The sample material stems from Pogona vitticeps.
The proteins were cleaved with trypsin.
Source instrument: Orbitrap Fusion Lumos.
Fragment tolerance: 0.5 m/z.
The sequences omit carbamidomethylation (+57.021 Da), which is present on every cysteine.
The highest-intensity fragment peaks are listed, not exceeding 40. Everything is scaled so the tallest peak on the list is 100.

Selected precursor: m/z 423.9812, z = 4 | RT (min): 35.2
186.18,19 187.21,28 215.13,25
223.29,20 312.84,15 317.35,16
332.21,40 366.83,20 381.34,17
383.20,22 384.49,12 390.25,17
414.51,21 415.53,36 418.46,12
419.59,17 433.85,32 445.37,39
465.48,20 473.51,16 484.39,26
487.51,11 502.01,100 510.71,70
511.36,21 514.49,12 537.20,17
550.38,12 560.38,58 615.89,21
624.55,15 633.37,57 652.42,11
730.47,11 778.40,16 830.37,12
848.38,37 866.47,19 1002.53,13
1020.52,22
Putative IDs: {"EIHRNESPGIDLGKK": 0.99}
Modified residues: none; Molecular formula: C72H121N23O24; Calculated monoisotopic mass: 1691.8955 Da; Mass error: +0.1 ppm; Explained intensity: 61%; Cleavages seen: 8 of 14; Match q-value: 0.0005; Taxon: Pogona vitticeps; Observed mass: 1691.896 Da; Order not fixed by the main ion series: E1-I2, H3-E6, G13-K15
Assignments:
186.18,19[?] 187.21,28[?] 215.13,25[a2]
223.29,20[y4(2+)] 312.84,15[?] 317.35,16[?]
332.21,40[y3] 366.83,20[?] 381.34,17[?]
383.20,22[?] 384.49,12[?] 390.25,17[b6(2+)]
414.51,21[y8(2+)] 415.53,36[?] 418.46,12[?]
419.59,17[prec-18(4+)] 433.85,32[b7(2+)] 445.37,39[y4]
465.48,20[?] 473.51,16[?] 484.39,26[y13(3+)]
487.51,11[?] 502.01,100[b9-18(2+)] 510.71,70[b9(2+)]
511.36,21[?] 514.49,12[?] 537.20,17[?]
550.38,12[?] 560.38,58[y5] 615.89,21[b11-18(2+)]
624.55,15[?] 633.37,57[b5-17] 652.42,11[?]
730.47,11[y7] 778.40,16[?] 830.37,12[?]
848.38,37[?] 866.47,19[b7] 1002.53,13[b9-18]
1020.52,22[b9]